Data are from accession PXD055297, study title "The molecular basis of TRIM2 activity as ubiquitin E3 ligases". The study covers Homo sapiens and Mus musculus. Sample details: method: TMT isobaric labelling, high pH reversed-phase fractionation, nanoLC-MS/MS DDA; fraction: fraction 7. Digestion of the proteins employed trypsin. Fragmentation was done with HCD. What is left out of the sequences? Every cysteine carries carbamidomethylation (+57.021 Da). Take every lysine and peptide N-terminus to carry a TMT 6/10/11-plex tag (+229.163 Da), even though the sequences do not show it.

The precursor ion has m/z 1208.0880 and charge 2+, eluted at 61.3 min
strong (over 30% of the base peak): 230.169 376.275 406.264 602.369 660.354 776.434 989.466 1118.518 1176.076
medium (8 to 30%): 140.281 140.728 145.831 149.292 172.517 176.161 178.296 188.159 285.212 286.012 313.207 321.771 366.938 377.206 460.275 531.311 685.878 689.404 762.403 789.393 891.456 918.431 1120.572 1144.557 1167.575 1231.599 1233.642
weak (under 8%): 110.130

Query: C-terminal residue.
Lysine (K).

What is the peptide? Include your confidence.
M(+15.99)FAEEEAELTQDSSPEK
Assignment confidence: confident, 99%

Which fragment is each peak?
intact tag (230.169), y1 (376.275), b1 (377.206), b2-CH4SO (460.275), b3-CH4SO (531.311), y3 (602.369), b4-CH4SO (660.354), y4 (689.404), y5 (776.434), b5-CH4SO (789.393), y6 (891.456), b8-CH4SO (1118.518), y8 (1120.572), b9-CH4SO (1231.599), y9 (1233.642)

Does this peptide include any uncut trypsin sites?
None were missed.